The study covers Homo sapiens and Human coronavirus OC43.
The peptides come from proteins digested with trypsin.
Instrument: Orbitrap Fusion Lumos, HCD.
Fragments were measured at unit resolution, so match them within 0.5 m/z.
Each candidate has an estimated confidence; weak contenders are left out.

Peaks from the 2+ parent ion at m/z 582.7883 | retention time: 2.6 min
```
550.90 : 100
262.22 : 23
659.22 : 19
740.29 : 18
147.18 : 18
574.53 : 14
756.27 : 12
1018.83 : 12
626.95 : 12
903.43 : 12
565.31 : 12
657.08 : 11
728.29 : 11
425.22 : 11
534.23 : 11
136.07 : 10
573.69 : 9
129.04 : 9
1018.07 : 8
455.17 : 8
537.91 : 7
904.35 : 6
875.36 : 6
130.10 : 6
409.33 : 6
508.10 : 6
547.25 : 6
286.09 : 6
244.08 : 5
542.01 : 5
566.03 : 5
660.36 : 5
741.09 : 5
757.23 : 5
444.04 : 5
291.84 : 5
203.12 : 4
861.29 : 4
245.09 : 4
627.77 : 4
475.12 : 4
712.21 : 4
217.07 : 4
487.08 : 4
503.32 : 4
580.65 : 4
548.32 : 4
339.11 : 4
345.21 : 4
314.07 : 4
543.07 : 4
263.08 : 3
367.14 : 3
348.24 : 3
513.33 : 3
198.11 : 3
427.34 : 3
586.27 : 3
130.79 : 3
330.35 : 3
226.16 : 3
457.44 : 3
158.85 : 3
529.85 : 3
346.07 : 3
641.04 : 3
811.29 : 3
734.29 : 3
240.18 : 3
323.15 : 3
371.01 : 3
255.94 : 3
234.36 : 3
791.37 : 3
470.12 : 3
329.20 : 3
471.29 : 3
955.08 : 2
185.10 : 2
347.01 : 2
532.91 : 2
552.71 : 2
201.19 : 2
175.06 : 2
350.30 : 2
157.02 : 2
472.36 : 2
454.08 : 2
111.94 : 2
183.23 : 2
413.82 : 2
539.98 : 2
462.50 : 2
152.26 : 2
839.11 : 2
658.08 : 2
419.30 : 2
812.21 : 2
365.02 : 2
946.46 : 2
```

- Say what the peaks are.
    147.18 y1
  262.22 y2
  409.33 y3
  586.27 b5
  756.27 b7
  903.43 b8
  470.12 b4-17
  129.04 a1 or y1-18
  573.69 prec-18^2
  757.23 b7 13C
  904.35 b8 13C

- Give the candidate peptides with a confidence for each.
  RNSEVAVM[Oxidation]DK (fairly high, 95%)

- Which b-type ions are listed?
  b5, b7 and b8.

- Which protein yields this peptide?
  Apoptosis-stimulating of p53 protein 2 (TP53BP2, Q13625, Homo sapiens), residues 294 to 303.